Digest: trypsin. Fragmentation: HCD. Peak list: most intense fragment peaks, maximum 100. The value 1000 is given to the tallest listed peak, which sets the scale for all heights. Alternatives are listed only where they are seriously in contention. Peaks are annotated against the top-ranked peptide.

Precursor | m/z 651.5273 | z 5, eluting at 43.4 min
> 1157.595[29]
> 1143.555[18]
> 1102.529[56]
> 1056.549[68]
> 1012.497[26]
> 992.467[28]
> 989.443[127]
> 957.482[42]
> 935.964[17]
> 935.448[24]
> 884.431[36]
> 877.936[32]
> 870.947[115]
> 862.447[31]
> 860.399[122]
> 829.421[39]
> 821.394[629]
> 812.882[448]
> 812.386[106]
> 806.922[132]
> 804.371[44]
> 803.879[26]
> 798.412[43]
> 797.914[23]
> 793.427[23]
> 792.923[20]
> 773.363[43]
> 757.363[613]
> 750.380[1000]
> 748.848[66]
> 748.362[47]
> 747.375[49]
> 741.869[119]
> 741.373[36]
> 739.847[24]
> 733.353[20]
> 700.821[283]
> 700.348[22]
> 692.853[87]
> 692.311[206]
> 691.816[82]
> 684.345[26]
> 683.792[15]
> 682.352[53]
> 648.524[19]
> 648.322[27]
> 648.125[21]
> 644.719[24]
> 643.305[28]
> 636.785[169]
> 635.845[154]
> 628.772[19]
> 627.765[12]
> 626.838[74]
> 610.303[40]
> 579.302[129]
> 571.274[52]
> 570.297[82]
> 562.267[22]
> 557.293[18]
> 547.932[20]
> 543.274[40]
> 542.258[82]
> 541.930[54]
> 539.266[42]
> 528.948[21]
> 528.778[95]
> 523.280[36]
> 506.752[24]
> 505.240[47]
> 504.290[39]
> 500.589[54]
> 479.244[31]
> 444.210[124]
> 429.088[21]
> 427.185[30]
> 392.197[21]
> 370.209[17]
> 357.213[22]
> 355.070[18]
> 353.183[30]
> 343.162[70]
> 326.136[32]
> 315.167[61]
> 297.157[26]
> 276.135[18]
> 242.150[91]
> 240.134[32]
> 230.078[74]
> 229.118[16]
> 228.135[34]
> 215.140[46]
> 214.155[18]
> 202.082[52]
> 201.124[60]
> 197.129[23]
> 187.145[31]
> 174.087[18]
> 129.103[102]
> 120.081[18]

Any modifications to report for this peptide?
None.

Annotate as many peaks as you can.
y4: 504.290
y6 +NE: 747.375
y7 +H: 884.431
y8 +Q: 1012.497
y8++: 506.752
y9++ +E: 571.274
y10++ +M: 636.785
y11++ +Q: 700.821
y12++ +L: 757.363
y12+++: 505.240
y13++ +Q: 821.394
y13+++: 547.932
y14++ +I: 877.936
y15++ +D: 935.448
y16++ +N: 992.467
y18+++ +TL: 733.353
b3 +KEV: 357.213
b6 +TSH: 682.352
b7 +F: 829.421
b8 +Q: 957.482
b8++: 479.244
b9 +V: 1056.549
b9++: 528.778
b10 +T: 1157.595
b10++: 579.302
b11++ +L: 635.845
b13++ +ND: 750.380
b13+++: 500.589
b14++ +I: 806.922
b15++ +Q: 870.947
y1-H2O: 129.103
y9-H2O++: 562.267
y11-H2O++: 691.816
y11-NH3++: 692.311
y12-H2O++: 748.362
y12-NH3++: 748.848
y13-NH3++: 812.882
b2-H2O: 240.134
b7-NH3: 812.386
b10-H2O++: 570.297
b11-H2O++: 626.838
b12-NH3++: 684.345
b13-H2O++: 741.373
b13-NH3++: 741.869
b14-H2O++: 797.914
b14-NH3++: 798.412
b15-NH3++: 862.447
parent-NH3^5: 648.125
int NS-CO: 174.087
int TL-CO: 187.145
int TL-H2O: 197.129
int VT: 201.124
int NS: 202.082
int IQ-CO: 214.155
int TL: 215.140
int QV: 228.135
int EV: 229.118
int ND: 230.078
int IQ: 242.150
int FQ: 276.135
int LND: 343.162
int QLQ: 370.209
int TLND: 444.210
immonium F: 120.081
parent-NH3^5 M+1: 648.322
parent-NH3^5 M+2: 648.524

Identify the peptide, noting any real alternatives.
1. KEVTSHFQVTLNDIQLQMEQHNERNSK | 99%

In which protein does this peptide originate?
Alpha-taxilin (TXLNA, P40222), residues 271 to 297.

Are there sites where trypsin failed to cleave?
2, on the C-terminal side of K1 and R24.

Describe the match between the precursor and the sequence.
Taking 651.5262 as the calculated m/z, the error equals +1.7 ppm.